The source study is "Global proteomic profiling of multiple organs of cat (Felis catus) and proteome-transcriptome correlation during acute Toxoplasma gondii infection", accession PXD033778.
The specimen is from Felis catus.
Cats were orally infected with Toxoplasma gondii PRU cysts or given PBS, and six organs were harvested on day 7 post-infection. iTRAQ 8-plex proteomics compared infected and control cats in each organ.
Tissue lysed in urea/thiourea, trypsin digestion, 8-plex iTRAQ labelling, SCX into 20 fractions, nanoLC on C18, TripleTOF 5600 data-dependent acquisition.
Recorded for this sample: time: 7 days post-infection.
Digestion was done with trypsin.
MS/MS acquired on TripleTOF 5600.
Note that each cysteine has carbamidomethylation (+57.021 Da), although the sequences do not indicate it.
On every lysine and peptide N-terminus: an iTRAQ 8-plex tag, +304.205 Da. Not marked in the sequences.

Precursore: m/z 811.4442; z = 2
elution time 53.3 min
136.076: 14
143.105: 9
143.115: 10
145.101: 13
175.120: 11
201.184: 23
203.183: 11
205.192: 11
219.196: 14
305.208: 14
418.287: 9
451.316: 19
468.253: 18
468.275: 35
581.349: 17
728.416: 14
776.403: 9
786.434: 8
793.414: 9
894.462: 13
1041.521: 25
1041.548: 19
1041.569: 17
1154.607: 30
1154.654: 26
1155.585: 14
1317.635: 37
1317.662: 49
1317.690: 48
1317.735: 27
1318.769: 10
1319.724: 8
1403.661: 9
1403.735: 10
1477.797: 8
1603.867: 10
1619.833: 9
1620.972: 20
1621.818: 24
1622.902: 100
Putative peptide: YIFTMLSSLSR
Posterior probability: 99%
Explained intensity: 24%; Backbone bonds with an ion: 5 of 10; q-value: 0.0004; Protein match: DNA topoisomerase 2 (TOP2B, A0ABI7X2W7); Residues: 824-834; Measured neutral mass: 1620.874 Da; Stretches of unproven order: M5-S10
Annotation: 468.275 [b1], 1154.607 [y10], 1041.548 [y9], 581.349 [b2], 305.208 [cleaved tag], 728.416 [b3], 136.076 [Imm-Y], 894.462 [y8], 175.120 [y1], 776.403 [y7-NH3], 793.414 [y7]